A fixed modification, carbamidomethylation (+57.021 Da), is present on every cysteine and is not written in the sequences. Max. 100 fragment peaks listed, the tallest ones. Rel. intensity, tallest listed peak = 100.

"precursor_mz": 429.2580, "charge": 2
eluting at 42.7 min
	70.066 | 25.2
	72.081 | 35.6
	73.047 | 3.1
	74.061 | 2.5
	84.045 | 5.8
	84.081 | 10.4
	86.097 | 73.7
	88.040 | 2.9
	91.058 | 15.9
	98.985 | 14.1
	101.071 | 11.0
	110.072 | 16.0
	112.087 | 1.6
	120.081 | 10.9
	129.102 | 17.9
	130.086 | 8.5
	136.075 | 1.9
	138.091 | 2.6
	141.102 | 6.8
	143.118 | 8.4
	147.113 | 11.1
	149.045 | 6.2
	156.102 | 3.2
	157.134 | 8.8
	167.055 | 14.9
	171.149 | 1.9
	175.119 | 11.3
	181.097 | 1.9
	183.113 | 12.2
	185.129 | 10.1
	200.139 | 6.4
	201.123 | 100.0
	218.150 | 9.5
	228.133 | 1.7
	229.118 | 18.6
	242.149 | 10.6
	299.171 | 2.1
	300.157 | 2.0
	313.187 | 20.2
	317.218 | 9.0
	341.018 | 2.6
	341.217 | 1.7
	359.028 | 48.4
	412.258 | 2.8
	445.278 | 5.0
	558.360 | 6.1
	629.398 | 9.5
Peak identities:
Imm-V: 72.08
Imm-Q-NH3: 84.05
Imm-K-NH3: 84.08
Imm-L/I: 86.10
a1: 88.04
Imm-Q: 101.07
y1-H2O: 129.10
y1-NH3: 130.09
y1: 147.11
int LA-CO: 157.13
int LA: 185.13
y2-H2O: 200.14
a2: 201.12
y2: 218.15
int QV: 228.13
b2: 229.12
int IQ: 242.15
int QVA: 299.17
b3: 300.16
int AIQ: 313.19
y3: 317.22
int IQV: 341.22
int AIQV: 412.26
y4: 445.28
y5: 558.36
y6: 629.40
Proposed peptide: DLAIQVAK, 95%
Molecular formula: C38H68N10O12
Share of listed intensity explained: 65%
Cleavages seen: 6 of 7
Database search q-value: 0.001
Order not fixed by the main ion series: D1-L2

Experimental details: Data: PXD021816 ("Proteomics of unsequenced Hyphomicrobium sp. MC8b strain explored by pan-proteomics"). In terms of species, the sample is from Hyphomicrobium sp. MC8b. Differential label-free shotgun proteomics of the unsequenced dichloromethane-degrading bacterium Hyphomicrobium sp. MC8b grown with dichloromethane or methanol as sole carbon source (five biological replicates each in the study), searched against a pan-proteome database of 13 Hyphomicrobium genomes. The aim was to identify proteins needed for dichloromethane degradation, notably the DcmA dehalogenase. The sample: strain: MC8b; material: cells; medium: mineral minimal medium; time: exponential phase; genome: PRJEB40967. Digestion protease: trypsin. Source instrument: Q Exactive HF.